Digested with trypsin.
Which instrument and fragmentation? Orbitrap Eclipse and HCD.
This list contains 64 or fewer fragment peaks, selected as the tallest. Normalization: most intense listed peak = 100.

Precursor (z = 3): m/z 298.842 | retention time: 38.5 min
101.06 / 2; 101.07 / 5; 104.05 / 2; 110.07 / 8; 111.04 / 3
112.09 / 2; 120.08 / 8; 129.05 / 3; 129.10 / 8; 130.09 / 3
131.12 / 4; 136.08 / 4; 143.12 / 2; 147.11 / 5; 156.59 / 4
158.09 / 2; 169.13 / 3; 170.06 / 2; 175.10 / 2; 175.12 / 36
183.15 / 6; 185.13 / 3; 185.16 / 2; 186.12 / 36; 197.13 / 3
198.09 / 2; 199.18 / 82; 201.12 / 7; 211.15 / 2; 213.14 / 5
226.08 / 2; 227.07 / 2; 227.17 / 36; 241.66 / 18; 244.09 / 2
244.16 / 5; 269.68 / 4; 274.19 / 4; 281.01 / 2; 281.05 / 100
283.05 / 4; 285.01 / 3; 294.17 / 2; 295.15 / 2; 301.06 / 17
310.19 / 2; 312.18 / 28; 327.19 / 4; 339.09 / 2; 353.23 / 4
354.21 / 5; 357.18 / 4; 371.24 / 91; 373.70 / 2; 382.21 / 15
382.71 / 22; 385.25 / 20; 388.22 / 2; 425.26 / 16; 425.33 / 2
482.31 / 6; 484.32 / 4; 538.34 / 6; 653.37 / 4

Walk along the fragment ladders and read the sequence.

Given a precursor m/z of 298.842 and a charge of 3+, the neutral mass equals 893.504 Da.

y series, read from the C-terminus, beginning at water plus a proton (19.018):
y1 175.12: +156.10 = R
y2 312.18: +137.06 = H
y3 425.26: +113.08 = L/I
y4 538.34: +113.08 = L/I
y5 653.37: +115.03 = D
Step from the last y ion to MH+: 241.14 = maybe L/I + Q; order not shown

The steps fix (241.14 Da)DLLHR, where a mass stands for residues that they leave open. Leu and Ile weigh the same, so both are written L.

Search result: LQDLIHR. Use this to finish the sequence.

The gap of 241.14 is LQ, calculated 241.143.
Its calculated mass is 893.508 Da, and the precursor gives 893.504.

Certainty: 99%
Fragment annotation: y1 at 175.12, y2 at 312.18, y2^2+ at 156.59, y3 at 425.26, y3^2+ at 213.14, y4 at 538.34, y4^2+ at 269.68, y5 at 653.37, y5^2+ at 327.19, b3 at 357.18, y1-17 at 158.09, y2-18 at 294.17, y2-17 at 295.15, y6-18^2+ at 382.21, y6-17^2+ at 382.71, immonium Q at 101.07, immonium H at 110.07, immonium R-17 at 112.09